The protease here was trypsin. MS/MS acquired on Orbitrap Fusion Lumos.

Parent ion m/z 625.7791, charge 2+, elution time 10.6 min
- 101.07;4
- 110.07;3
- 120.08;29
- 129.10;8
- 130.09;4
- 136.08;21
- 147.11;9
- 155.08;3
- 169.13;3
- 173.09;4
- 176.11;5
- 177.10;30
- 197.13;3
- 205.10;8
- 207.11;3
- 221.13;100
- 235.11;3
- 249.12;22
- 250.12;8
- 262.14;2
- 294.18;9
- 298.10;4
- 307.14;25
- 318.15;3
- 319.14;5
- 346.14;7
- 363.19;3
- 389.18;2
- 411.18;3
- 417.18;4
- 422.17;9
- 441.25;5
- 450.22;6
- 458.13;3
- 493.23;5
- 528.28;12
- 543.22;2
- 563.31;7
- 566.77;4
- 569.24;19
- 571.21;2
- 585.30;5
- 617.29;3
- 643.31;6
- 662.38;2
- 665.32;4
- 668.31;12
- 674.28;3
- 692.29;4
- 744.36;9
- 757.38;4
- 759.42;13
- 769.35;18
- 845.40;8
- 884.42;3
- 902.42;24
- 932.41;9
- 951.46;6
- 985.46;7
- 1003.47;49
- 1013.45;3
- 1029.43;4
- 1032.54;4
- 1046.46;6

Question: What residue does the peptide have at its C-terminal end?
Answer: K, that is, lysine.

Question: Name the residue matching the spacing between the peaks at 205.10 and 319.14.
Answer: The interval measures 114.04 and matches asparagine (N), residue mass 114.04.

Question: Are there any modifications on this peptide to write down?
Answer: Yes, list carbamidomethylation on C9.

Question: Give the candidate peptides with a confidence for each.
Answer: GFNYTVFDC[Carbamidomethyl]K
Chance of being right: 99%
Other candidates: none

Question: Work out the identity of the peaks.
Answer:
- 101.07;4 [?]
- 110.07;3 [?]
- 120.08;29 [imm. F]
- 129.10;8 [y1-H2O]
- 130.09;4 [y1-NH3]
- 136.08;21 [imm. Y]
- 147.11;9 [y1]
- 155.08;3 [?]
- 169.13;3 [?]
- 173.09;4 [?]
- 176.11;5 [?]
- 177.10;30 [a2]
- 197.13;3 [?]
- 205.10;8 [b2]
- 207.11;3 [?]
- 221.13;100 [?]
- 235.11;3 [?]
- 249.12;22 [?]
- 250.12;8 [?]
- 262.14;2 [?]
- 294.18;9 [?]
- 298.10;4 [?]
- 307.14;25 [y2]
- 318.15;3 [?]
- 319.14;5 [b3]
- 346.14;7 [?]
- 363.19;3 [?]
- 389.18;2 [?]
- 411.18;3 [?]
- 417.18;4 [?]
- 422.17;9 [y3]
- 441.25;5 [?]
- 450.22;6 [?]
- 458.13;3 [?]
- 493.23;5 [?]
- 528.28;12 [?]
- 543.22;2 [?]
- 563.31;7 [?]
- 566.77;4 [?]
- 569.24;19 [y4]
- 571.21;2 [?]
- 585.30;5 [?]
- 617.29;3 [?]
- 643.31;6 [?]
- 662.38;2 [?]
- 665.32;4 [?]
- 668.31;12 [y5]
- 674.28;3 [?]
- 692.29;4 [?]
- 744.36;9 [?]
- 757.38;4 [?]
- 759.42;13 [?]
- 769.35;18 [y6]
- 845.40;8 [?]
- 884.42;3 [?]
- 902.42;24 [?]
- 932.41;9 [y7]
- 951.46;6 [?]
- 985.46;7 [?]
- 1003.47;49 [?]
- 1013.45;3 [?]
- 1029.43;4 [y8-NH3]
- 1032.54;4 [?]
- 1046.46;6 [y8]